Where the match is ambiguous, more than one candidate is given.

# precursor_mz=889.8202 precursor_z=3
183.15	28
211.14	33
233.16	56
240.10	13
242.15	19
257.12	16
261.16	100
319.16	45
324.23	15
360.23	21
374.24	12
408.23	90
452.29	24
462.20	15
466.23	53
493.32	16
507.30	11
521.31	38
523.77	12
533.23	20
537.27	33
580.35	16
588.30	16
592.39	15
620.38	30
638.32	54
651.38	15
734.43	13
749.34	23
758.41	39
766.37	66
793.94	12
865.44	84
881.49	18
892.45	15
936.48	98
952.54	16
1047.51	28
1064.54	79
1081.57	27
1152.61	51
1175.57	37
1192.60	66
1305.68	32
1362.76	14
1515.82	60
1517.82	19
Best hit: FLFLVGGFAEAPLLQQAVQTAFGDK, fairly high, 90%
Modifications: none; Calculated monoisotopic mass: 2666.4108 Da; Precursor mass error: +10.5 ppm; Share of listed intensity explained: 93%; Cleavages seen: 19 of 24; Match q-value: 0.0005; Observed mass: 2666.439 Da; Order taken from the database: F1-L2, P12-L13, G23-K25
Labelled peaks:
183.15	28 [PL-CO internal]
211.14	33 [PL internal]
233.16	56 [a2]
240.10	13 [n/a]
242.15	19 [LQ internal]
257.12	16 [QQ internal]
261.16	100 [b2]
319.16	45 [y3]
324.23	15 [PLL internal]
360.23	21 [FLV internal]
374.24	12 [LFL internal]
408.23	90 [b3]
452.29	24 [PLLQ internal]
462.20	15 [n/a]
466.23	53 [y4]
493.32	16 [a4]
507.30	11 [n/a]
521.31	38 [b4]
523.77	12 [y10-H2O^2]
533.23	20 [n/a]
537.27	33 [y5]
580.35	16 [PLLQQ internal]
588.30	16 [n/a]
592.39	15 [a5]
620.38	30 [b5]
638.32	54 [y6]
651.38	15 [PLLQQA internal]
734.43	13 [b7]
749.34	23 [y7-NH3]
758.41	39 [y14^2]
766.37	66 [y7]
793.94	12 [y15^2]
865.44	84 [y8]
881.49	18 [b8]
892.45	15 [n/a]
936.48	98 [y9]
952.54	16 [b9]
1047.51	28 [y10-NH3]
1064.54	79 [y10]
1081.57	27 [b10]
1152.61	51 [b11]
1175.57	37 [y11-NH3]
1192.60	66 [y11]
1305.68	32 [y12]
1362.76	14 [b13]
1515.82	60 [y14]
1517.82	19 [n/a]

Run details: The sample was taken from Mus musculus. The sample: material: brain. The enzyme used for digestion was trypsin. Instrument for these spectra: Q Exactive.